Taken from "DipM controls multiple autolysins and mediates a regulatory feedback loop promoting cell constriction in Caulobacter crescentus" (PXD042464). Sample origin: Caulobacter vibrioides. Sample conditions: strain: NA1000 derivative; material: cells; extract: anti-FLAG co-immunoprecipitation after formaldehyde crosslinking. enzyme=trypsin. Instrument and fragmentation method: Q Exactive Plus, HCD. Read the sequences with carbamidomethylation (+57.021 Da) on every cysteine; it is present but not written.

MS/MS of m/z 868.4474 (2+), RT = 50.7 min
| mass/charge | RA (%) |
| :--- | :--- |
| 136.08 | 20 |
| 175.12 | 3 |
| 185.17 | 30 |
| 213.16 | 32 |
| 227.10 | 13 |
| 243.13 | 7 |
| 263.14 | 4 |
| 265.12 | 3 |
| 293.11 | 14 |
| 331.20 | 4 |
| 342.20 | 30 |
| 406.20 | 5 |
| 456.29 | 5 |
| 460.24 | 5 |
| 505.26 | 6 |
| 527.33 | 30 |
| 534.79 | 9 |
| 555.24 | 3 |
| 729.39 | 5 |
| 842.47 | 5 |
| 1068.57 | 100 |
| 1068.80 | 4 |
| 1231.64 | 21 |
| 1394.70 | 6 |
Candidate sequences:
1) VLEYYPEISDAPLAR, probability 0.99
Chemical formula: C80H122N18O25
Precursor error: -1.5 ppm
Backbone bonds with an ion: 9 of 14
From protein: NAD-specific glutamate dehydrogenase GdhZ (gdhZ, A0A0H3C571)
Location: 432-446
Protein's organism: Caulobacter vibrioides
Precursor neutral mass: 1734.880 Da
Peak assignments: 136.08 [immonium Y] | 175.12 [y1] | 185.17 [a2] | 213.16 [b2] | 227.10 [PE internal] | 243.13 [LE internal] | 265.12 [EY-CO internal] | 293.11 [EY internal] | 342.20 [b3] | 406.20 [LEY internal] | 456.29 [y4] | 505.26 [b4] | 527.33 [y5] | 534.79 [y10^2] | 729.39 [y7] | 842.47 [y8] | 1068.57 [y10] | 1231.64 [y11] | 1394.70 [y12]